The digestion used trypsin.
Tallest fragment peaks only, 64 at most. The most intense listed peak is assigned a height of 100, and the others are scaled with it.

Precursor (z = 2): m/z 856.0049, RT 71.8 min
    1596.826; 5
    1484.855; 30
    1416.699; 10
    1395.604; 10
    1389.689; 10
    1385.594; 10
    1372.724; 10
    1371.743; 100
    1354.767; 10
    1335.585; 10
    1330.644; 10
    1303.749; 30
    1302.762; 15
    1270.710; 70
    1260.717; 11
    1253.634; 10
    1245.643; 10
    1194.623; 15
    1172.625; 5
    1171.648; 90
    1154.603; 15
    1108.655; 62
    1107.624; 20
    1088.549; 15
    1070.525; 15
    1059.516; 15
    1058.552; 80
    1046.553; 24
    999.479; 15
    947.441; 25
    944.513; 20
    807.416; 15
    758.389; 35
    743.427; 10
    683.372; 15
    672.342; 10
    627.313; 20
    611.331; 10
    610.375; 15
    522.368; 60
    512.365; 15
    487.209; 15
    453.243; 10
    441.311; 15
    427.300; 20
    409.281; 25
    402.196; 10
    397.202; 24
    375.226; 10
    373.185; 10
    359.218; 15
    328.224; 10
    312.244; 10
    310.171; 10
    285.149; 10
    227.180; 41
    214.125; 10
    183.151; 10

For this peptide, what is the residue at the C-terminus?
Lysine (K).

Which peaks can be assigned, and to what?
310.171 y(2)
397.202 y(3)
611.331 y(5)
944.513 y(8)
1058.552 y(9)
1171.648 y(10)
1270.710 y(11)
1371.743 y(12)
1484.855 y(13)
227.180 b(2)
441.311 b(4)
1154.603 y(10)-NH3
522.368 b(5)-H2O
328.224 LIT internal

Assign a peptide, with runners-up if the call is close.
LLITVLNSVFTISYK
P(correct): 0.99